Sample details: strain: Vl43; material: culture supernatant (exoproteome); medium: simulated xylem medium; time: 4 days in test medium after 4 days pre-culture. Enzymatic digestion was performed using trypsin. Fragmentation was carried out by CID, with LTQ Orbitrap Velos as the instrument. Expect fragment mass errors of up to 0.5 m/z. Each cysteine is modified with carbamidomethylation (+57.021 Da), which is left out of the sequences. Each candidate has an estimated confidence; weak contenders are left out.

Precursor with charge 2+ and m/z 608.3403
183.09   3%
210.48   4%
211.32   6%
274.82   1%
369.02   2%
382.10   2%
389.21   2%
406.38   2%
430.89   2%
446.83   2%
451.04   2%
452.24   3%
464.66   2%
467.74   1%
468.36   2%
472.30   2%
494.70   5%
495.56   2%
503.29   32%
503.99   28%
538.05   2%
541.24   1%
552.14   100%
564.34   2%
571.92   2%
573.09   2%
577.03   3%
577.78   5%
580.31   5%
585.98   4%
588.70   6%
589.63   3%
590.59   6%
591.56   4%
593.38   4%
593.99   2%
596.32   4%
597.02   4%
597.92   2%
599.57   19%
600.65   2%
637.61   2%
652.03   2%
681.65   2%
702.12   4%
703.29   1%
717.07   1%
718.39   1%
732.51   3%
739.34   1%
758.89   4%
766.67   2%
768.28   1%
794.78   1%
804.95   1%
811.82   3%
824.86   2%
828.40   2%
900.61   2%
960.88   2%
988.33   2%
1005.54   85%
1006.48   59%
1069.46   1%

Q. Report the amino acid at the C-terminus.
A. Residue: lysine (K).

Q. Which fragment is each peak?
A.
- a2, 183.09
- b2, 211.32
- b5, 452.24
- y10++, 503.29
- y11++, 552.14
- b6, 580.31
- prec-H2O++, 599.57
- y10, 1005.54
- y10 13C, 1006.48

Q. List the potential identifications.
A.
- LPPGSQTLFGAK | high

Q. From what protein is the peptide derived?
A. Cyanate hydratase (cyn1, A0A0G4NPF7), residues 21 to 32.

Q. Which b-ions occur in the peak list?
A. b2, b5 and b6.